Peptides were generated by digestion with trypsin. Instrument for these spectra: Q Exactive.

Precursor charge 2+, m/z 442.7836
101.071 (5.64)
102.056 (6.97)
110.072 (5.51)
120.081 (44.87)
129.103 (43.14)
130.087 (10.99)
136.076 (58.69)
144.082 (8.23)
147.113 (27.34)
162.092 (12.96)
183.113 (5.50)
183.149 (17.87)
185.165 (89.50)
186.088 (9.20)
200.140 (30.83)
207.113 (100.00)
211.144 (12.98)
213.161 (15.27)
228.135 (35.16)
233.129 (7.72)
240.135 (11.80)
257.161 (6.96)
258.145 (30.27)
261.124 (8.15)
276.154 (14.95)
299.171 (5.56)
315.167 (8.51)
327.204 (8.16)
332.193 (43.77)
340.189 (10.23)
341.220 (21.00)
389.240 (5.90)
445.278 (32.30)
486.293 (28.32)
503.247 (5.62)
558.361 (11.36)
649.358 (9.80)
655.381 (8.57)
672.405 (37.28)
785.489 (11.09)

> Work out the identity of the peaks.
185.165 [a(2)], 332.193 [y(3)], 129.103 [y(1)-18], 672.405 [y(6)], 445.278 [y(4)], 258.145 [y(2)-17], 147.113 [y(1)], 341.220 [internal INL], 213.161 [b(2)], 558.361 [y(5)], 785.489 [y(7)], 130.087 [y(1)-17], 655.381 [y(6)-17], 315.167 [y(3)-17], 327.204 [b(3)], 257.161 [y(2)-18], 101.071 [immonium Q], 299.171 [internal LGQ]

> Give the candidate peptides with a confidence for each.
* VINLLGQK - confident